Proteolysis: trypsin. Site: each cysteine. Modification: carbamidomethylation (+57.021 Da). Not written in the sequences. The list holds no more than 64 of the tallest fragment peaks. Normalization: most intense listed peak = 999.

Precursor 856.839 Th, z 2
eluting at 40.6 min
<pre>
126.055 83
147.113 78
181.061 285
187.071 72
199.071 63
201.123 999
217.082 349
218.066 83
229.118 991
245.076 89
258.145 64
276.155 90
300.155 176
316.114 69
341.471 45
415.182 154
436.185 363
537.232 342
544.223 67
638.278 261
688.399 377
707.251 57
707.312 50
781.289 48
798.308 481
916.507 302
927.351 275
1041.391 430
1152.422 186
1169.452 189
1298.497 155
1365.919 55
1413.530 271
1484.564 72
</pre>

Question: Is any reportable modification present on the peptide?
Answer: No reportable modification.

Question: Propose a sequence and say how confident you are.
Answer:
  DLAEENNECTTCEK [confident]

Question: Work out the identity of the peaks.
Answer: 147.113 = y1, 276.155 = y2, 436.185 = y3, 537.232 = y4, 638.278 = y5, 798.308 = y6, 927.351 = y7, 1041.391 = y8, 1413.530 = y11, 1484.564 = y12, 229.118 = b2, 300.155 = b3, 258.145 = y2-H2O, 781.289 = y6-NH3, 201.123 = a2

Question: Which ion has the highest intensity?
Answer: Ion a2 is the peak at m/z 201.123: the first 2 residues (DL), charge 1+, minus CO.

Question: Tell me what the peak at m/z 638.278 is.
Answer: The peak at m/z 638.278 is the ion y5, which here means the last 5 residues (TTCEK), charge 1+.